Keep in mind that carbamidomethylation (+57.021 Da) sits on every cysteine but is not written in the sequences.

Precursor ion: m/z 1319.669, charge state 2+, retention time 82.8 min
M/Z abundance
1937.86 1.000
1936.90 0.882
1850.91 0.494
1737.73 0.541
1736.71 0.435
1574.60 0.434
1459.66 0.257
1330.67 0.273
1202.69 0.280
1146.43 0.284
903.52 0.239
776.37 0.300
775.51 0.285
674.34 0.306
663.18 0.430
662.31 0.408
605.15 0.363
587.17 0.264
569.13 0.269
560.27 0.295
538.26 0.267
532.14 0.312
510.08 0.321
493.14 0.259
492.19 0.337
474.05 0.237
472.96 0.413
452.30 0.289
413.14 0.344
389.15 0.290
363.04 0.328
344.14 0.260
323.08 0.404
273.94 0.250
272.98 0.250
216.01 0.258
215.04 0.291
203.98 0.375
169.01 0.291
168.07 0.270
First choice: GSQAFLVSIYNEQGIQQIGLEMGR [0.90]
PTMs: none; Molecular formula: C115H184N32O37S; Monoisotopic mass: 2637.3221 Da; Share of listed intensity explained: 21%; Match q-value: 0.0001; Observed mass: 2637.323 Da; Order taken from the database: G1-Q3, F5-Q17, M22-R24
Interpreted peaks: 363.04 [y3] | 492.19 [y4] | 605.15 [y5] | 662.31 [y6] | 775.51 [y7] | 272.98 [b3] | 344.14 [b4] | 215.04 [y2-NH3] | 587.17 [b6-NH3 or y5-H2O] | 903.52 [y8 or b9]

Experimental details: The sample was digested using trypsin. Fragmented by HCD. Fragments were measured at unit resolution, so match them within 0.5 m/z.